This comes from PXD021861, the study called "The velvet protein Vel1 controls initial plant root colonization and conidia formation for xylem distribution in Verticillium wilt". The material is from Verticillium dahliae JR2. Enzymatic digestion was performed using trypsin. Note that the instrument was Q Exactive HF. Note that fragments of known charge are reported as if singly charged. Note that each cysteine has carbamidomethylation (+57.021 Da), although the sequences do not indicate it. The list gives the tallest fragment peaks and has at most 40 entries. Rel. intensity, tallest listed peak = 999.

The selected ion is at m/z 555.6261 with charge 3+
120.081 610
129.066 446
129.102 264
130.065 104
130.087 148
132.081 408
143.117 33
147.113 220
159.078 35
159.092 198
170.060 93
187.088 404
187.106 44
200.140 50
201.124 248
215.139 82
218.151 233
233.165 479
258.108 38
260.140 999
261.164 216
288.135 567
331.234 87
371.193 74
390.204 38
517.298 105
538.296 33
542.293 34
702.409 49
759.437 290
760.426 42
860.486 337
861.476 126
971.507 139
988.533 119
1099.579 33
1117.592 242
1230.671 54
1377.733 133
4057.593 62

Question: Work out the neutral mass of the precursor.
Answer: 1663.856 Da, calculated as (m/z − 1.00728) × 3.

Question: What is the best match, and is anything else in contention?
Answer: {"TWFLEQTGGKGEIAK": 0.98}

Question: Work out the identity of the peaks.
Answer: 120.081 imm(F) | 129.102 y1-H2O | 130.087 y1-NH3 | 147.113 y1 | 159.078 TG internal | 159.092 imm(W) | 200.140 y2-H2O | 201.124 y2-NH3 | 218.151 y2 | 258.108 EQ internal | 260.140 a2 | 288.135 b2 | 331.234 y3 | 371.193 LEQ internal | 390.204 FLE internal | 517.298 y5 | 702.409 y7 | 759.437 y8 | 860.486 y9 | 971.507 y10-NH3 | 988.533 y10 | 1099.579 y11-H2O | 1117.592 y11 | 1230.671 y12 | 1377.733 y13